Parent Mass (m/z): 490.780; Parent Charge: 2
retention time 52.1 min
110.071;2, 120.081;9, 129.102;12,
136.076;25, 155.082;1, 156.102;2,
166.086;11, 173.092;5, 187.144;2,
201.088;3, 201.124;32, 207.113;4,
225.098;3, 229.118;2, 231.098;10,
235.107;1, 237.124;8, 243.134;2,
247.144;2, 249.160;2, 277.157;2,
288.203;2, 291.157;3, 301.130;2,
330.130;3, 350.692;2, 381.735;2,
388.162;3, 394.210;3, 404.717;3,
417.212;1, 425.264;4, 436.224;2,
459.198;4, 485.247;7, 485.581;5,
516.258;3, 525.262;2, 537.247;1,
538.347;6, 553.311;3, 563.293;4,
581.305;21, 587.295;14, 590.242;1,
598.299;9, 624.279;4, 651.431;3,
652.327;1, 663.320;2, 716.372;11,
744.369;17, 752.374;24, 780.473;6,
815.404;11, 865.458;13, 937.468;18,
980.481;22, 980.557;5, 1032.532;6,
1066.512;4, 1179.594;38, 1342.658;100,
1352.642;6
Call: AEELIHRL
Confidence in the match: strong
Modified residues: none | Calculated mass: 979.5451 Da | Protein match: Axin-1 (AXIN1, O15169) | Precursor neutral mass: 979.545 Da | Order taken from the database: A1-E2, R7-L8
Interpreted peaks: 110.071 [imm(H)], 173.092 [a2], 201.088 [b2], 288.203 [y2], 330.130 [b3], 381.735 [y6-H2O^2], 425.264 [y3], 538.347 [y4], 651.431 [y5], 780.473 [y6], 980.557 [precursor]

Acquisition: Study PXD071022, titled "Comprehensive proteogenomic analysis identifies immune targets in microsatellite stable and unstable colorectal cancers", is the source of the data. The origin of the sample is Homo sapiens. Experimental condition: material: primary tumor tissue (large intestine); clinical group: colorectal adenocarcinoma; extract: HLA class I peptides (W6/32 immunoprecipitation). No protease was added before measurement. Acquired on Orbitrap Ascend.